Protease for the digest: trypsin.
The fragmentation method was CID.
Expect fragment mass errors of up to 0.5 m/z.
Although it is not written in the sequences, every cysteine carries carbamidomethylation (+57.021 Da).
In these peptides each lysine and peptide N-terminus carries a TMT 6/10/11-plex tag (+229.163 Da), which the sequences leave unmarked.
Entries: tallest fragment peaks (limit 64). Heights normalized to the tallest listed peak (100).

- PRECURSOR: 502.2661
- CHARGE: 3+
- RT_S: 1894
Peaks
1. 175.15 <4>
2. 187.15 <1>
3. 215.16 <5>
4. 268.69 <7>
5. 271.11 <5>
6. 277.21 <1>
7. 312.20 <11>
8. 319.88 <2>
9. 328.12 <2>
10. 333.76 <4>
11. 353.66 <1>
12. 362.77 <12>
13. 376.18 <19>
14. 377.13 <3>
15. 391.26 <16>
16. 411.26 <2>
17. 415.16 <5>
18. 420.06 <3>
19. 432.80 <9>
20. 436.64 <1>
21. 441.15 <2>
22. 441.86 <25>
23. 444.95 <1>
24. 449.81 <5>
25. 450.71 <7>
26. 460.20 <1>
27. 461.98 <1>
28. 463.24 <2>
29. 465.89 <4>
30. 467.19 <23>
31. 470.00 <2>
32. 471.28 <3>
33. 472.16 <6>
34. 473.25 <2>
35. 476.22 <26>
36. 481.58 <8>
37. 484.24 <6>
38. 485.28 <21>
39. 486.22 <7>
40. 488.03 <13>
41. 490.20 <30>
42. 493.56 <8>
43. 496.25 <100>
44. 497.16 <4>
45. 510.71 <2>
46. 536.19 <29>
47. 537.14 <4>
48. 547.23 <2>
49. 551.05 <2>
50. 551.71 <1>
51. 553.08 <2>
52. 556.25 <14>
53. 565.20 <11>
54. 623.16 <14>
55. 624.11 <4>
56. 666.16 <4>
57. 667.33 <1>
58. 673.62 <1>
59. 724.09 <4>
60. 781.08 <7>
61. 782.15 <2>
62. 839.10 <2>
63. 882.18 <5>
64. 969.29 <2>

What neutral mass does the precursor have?
First m/z − 1.00728, then × 3: 1503.776 Da.

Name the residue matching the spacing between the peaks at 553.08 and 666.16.
Subtraction gives 113.08, which matches the residue mass of leucine or isoleucine (L/I) (113.08).

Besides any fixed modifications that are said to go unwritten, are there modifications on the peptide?
No modification to report.

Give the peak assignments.
m/z 376.18: y1 +K
m/z 536.19: y2 +C
m/z 623.16: y3 +S
m/z 312.20: y3++
m/z 362.77: y4++ +T
m/z 553.08: b3 +HAD
m/z 666.16: b4 +I
m/z 333.76: b4++
m/z 391.26: b5++ +D
m/z 882.18: b6 +T
m/z 441.86: b6++
m/z 969.29: b7 +S
m/z 485.28: b7++
m/z 565.20: b8++ +C
m/z 432.80: b6-H2O++
m/z 476.22: b7-H2O++
m/z 556.25: b8-H2O++
m/z 496.25: precursor-H2O+++
m/z 377.13: y1 13C
m/z 537.14: y2 13C
m/z 624.11: y3 13C
m/z 667.33: b4 13C

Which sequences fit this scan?
HADIDTSCK - 99%